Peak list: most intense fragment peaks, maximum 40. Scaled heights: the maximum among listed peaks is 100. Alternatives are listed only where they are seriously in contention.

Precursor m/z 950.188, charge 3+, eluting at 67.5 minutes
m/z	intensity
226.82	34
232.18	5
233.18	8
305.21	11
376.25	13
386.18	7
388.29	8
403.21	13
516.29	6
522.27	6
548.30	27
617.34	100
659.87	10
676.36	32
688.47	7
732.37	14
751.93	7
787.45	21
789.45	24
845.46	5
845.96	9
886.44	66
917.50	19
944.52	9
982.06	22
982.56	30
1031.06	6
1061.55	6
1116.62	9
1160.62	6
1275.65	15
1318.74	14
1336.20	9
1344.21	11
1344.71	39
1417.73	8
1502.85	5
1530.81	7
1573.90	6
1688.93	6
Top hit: [TMTpro]-AGDQIQSGVDAAIK[TMTpro]PGN[Deamidated]TLPMR
Match confidence: high, 99%
Runners-up: none
Modifications: a TMTpro tag on the N-terminus, a TMTpro tag on K14 and deamidation on N17
Formula: C110[13C]14H208N30[15N]4O39S
Share of listed intensity explained: 77%
Backbone bonds with an ion: 16 of 21
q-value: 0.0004
Order taken from the database: G2-D3, S7-G8, P15-G16, P20-R22
Peak labels: 305.21 is whole tag, 376.25 is b_1, 386.18 is y_3-NH3, 403.21 is y_3, 516.29 is y_4, 548.30 is b_3, 617.34 is y_5, 659.87 is y_9++, 676.36 is b_4, 688.47 is AAIK[TMTpro] internal, 732.37 is y_6, 751.93 is y_11++, 787.45 is y_12++, 789.45 is b_5, 886.44 is y_8, 917.50 is b_6, 944.52 is prec-NH3+++, 982.06 is b_14++, 982.56 is b_14++ M+1, 1061.55 is b_8, 1160.62 is b_9, 1275.65 is b_10, 1318.74 is y_9, 1417.73 is b_12, 1502.85 is y_11, 1530.81 is b_13, 1573.90 is y_12, 1688.93 is y_13

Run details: The digestion used trypsin. Source instrument: Orbitrap Fusion Lumos.